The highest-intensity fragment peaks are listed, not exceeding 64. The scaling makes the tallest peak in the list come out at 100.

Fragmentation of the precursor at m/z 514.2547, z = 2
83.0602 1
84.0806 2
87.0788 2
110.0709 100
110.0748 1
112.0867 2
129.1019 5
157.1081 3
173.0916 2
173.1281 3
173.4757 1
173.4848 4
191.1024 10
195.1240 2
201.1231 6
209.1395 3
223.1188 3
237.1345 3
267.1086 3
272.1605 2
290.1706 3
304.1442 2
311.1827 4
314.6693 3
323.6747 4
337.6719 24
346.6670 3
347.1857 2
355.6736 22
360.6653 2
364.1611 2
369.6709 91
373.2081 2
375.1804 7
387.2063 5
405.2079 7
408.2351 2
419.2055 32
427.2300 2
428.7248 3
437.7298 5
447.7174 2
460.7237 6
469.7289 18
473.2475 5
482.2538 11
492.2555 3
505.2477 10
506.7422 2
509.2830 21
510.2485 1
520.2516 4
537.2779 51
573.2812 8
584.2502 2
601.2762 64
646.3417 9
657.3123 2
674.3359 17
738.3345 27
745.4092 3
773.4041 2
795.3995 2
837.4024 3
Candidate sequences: {"RM[+15.9949]APEHVTA": "firm, 99%"}
Modifications: oxidation on M2; Calculated mass: 1026.4917 Da; Matched intensity: 77%; From protein: Tubulin monoglutamylase TTLL4 (TTLL4, Q14679); Protein positions: 968-976; Measured neutral mass: 1026.495 Da; Order not shown by the fragments: R1-M2, P4-E5
Peak labels:
m/z 110.0709: immonium H
m/z 112.0867: immonium R-NH3
m/z 173.0916: y2-H2O
m/z 173.1281: internal VT-CO
m/z 191.1024: y2
m/z 201.1231: internal VT
m/z 209.1395: internal HV-CO
m/z 237.1345: internal HV
m/z 267.1086: internal EH
m/z 272.1605: y3-H2O
m/z 290.1706: y3
m/z 304.1442: b2
m/z 311.1827: b3-CH4SO
m/z 347.1857: a3
m/z 360.6653: b6-H2O^2
m/z 364.1611: internal PEH
m/z 369.6709: b6^2
m/z 375.1804: b3
m/z 408.2351: b4-CH4SO
m/z 419.2055: b7^2
m/z 427.2300: y4
m/z 460.7237: b8-H2O^2
m/z 469.7289: b8^2
m/z 482.2538: precursor-CH4SO^2
m/z 505.2477: precursor-H2O^2
m/z 537.2779: b5-CH4SO
m/z 573.2812: a5
m/z 584.2502: b5-NH3
m/z 601.2762: b5
m/z 674.3359: b6-CH4SO
m/z 738.3345: b6
m/z 773.4041: b7-CH4SO
m/z 837.4024: b7

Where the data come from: Species of origin: Homo sapiens. Recorded for this sample: run type: fraction series; strain: SK-N-MC expressing HLA-A*02:01; material: cells; health: Ewing sarcoma; treatment: interferon gamma; dose: 100 IU/mL; time: 24 h; extract: HLA class I peptides (bb7.2 immunoprecipitation); fraction: 10. Note that the peptides were measured with no protease digestion. Which instrument and fragmentation? Orbitrap Fusion and HCD.